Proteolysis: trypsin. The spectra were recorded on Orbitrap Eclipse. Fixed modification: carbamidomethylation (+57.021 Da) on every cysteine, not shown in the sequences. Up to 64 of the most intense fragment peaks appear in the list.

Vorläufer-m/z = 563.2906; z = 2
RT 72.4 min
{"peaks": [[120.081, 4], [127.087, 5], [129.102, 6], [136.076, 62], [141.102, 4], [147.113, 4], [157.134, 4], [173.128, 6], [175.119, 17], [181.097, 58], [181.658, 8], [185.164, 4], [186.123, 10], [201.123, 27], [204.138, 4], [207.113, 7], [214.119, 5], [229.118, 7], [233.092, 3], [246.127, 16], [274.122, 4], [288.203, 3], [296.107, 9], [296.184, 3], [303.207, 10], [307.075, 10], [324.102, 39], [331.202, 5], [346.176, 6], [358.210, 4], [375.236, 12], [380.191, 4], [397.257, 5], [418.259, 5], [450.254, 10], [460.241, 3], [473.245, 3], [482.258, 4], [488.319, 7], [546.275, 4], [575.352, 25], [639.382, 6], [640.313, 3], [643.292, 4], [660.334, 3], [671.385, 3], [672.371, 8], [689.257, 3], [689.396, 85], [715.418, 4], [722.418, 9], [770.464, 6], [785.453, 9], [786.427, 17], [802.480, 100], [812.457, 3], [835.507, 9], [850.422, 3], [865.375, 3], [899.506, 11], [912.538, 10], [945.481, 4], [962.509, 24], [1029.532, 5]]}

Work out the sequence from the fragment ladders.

The precursor has m/z 563.2906 and charge 2+, which gives a neutral mass of 1124.567 Da.

y series, read from the C-terminus, beginning at water plus a proton (19.018):
y1 175.119: +156.101 = R
y2 288.203: +113.084 = L/I
y3 375.236: +87.033 = S
y4 488.319: +113.083 = L/I
y5 575.352: +87.033 = S
y6 689.396: +114.044 = N
y7 802.480: +113.084 = L/I
y8 962.509: +160.029 = C(+57.02)
Taking the last y ion from MH+ leaves 163.06 = Y

Answer: the peptide is YCINSISLR, with calculated mass 1124.565 Da. The masses do not tell L from I, so that choice is not read from the ladders.

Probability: 99%
Interpreted peaks: 175.119: y1, 288.203: y2, 375.236: y3, 488.319: y4, 575.352: y5, 689.396: y6, 802.480: y7, 962.509: y8, 324.102: b2, 358.210: y3-NH3, 671.385: y6-H2O, 672.371: y6-NH3, 785.453: y7-NH3, 945.481: y8-NH3, 473.245: y8-NH3^2, 296.107: a2, 173.128: int. SI-CO, 201.123: int. SI, 246.127: int. CI-CO, 274.122: int. CI, 136.076: imm Y